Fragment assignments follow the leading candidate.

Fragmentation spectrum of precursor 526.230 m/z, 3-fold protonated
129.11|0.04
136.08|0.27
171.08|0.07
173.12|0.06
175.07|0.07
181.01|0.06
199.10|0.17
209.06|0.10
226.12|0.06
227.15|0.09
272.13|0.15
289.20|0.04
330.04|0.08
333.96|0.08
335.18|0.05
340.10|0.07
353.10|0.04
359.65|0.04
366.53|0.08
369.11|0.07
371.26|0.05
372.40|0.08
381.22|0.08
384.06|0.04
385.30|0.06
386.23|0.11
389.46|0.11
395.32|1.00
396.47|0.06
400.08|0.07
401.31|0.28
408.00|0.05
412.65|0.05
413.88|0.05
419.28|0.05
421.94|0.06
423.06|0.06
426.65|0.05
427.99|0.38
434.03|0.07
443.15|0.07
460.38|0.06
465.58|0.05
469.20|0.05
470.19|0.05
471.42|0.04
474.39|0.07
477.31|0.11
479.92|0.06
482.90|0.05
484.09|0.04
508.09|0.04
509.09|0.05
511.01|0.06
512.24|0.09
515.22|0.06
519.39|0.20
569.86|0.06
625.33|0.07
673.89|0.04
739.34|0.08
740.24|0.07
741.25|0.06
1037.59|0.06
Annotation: y1 at 175.07, y3 at 289.20, y4 at 386.23, y5 at 443.15, b2 at 227.15, b6 at 515.22, b9++ at 427.99, y3-NH3 at 272.13, y4-NH3 at 369.11, y6-H3PO4 at 512.24, y7-H3PO4 at 625.33, y8-H3PO4 at 739.34, b2-H2O at 209.06, b4-H2O at 353.10, a2 at 199.10
ID: EPGSSGPQNLS(ph)GPGGR
Confidence in the match: near certain
Mods: phosphorylation on S11
Calculated monoisotopic mass: 1575.6679 Da
Intensity explained: 26%
Observed mass: 1575.668 Da

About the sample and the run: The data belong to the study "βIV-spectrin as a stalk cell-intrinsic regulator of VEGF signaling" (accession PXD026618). Sample: Mus musculus. Recorded for this sample: material: endothelial cells; extract: phosphopeptide enrichment, TiO2. These spectra were measured on Orbitrap Fusion Lumos. Fragment masses are of low resolution, good to about 0.5 m/z.